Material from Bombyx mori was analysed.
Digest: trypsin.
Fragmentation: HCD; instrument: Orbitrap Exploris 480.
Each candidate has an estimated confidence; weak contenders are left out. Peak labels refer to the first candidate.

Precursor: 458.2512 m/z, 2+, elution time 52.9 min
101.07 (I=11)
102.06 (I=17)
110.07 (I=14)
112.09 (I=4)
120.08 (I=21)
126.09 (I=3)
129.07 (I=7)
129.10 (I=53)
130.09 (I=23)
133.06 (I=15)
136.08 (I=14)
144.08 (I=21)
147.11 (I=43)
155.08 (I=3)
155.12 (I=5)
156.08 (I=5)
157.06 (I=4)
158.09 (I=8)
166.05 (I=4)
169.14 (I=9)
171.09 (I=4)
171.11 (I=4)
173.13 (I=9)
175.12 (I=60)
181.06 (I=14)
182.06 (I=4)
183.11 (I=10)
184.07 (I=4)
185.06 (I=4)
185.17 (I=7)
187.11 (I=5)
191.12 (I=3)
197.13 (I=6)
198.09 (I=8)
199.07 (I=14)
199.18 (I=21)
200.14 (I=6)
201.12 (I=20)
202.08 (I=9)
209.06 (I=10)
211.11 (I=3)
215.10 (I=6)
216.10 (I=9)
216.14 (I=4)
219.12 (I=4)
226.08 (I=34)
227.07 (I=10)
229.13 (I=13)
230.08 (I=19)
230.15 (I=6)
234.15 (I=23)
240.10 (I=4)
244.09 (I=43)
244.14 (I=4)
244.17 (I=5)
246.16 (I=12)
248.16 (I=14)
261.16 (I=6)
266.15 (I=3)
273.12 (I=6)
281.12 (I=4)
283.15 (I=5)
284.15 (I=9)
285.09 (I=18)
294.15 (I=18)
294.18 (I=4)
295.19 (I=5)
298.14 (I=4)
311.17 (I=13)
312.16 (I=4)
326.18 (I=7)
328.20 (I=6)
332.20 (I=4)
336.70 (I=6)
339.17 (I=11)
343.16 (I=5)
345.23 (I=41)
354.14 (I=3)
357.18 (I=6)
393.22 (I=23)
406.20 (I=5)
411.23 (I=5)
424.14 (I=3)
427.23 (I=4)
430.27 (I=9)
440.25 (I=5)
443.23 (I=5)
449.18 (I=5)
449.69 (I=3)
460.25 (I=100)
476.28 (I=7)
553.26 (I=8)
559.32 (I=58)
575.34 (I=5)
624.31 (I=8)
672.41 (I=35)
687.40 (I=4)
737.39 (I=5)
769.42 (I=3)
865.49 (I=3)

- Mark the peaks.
  y1 +R 175.12, y2 +A 246.16, y3 +V 345.23, y4 +D 460.25, y5 +V 559.32, y6 +L 672.41, b2 +EN 244.09, b3 +L 357.18, y1-17 158.09, y2-17 229.13, y3-17 328.20, y4-17 443.23, y7-17 769.42, b2-18 226.08, b2-17 227.07, b3-18 339.17, b5-18 553.26, a1 102.06, a2 216.10, int(VA) 171.11, int(VD-28) 187.11, int(VD) 215.10, immonium R-17 112.09

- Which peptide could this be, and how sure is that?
  ENLVDVAR
Posterior probability: 99%

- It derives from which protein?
  Chaperonin subunit 6a zeta (692796, Q2F6C3), residues 146 to 153.